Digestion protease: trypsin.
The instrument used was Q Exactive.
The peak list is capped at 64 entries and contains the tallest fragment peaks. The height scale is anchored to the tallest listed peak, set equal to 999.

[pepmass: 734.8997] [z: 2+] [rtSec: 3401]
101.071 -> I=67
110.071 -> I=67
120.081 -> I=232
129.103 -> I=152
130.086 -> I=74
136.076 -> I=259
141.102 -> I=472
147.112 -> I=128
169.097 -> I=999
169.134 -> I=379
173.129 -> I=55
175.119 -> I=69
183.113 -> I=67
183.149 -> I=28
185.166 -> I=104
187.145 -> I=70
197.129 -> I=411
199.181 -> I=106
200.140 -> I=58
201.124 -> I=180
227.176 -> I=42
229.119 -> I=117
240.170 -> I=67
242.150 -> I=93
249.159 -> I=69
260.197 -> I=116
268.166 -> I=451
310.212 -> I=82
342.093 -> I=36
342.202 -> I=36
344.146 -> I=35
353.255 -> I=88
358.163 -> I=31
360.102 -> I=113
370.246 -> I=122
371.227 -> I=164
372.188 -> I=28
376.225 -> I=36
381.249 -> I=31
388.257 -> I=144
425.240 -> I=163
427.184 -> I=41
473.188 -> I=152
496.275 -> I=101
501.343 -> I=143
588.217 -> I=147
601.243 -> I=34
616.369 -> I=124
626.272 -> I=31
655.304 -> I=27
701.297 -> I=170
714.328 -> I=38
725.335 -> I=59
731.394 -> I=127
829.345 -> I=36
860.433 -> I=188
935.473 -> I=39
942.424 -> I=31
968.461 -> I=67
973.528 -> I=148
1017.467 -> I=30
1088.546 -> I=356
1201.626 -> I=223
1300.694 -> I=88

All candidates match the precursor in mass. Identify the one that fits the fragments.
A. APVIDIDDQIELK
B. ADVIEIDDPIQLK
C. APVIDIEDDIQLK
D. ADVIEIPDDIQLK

It is C, APVIDIEDDIQLK. The b and y ion matches total 11 for A, 5 for B, 16 for C and 7 for D.

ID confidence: 99%
Peak assignments: 101.071 is immonium Q, 129.103 is y_1-H2O, 130.086 is y_1-NH3, 141.102 is a_2, 147.112 is y_1, 169.097 is b_2, 169.134 is int. PV-CO, 197.129 is int. PV, 201.124 is int. ID-CO, 229.119 is int. ID, 240.170 is a_3, 242.150 is int. IQ, 260.197 is y_2, 268.166 is b_3, 310.212 is int. PVI, 342.093 is int. EDD-H2O, 342.202 is int. IDI, 344.146 is int. DDI, 353.255 is a_4, 358.163 is int. DIE, 360.102 is int. EDD, 370.246 is y_3-H2O, 371.227 is y_3-NH3, 381.249 is b_4, 388.257 is y_3, 425.240 is int. PVID, 473.188 is int. DIED, 496.275 is b_5, 501.343 is y_4, 616.369 is y_5, 731.394 is y_6, 860.433 is y_7, 968.461 is b_9, 973.528 is y_8, 1088.546 is y_9, 1201.626 is y_10, 1300.694 is y_11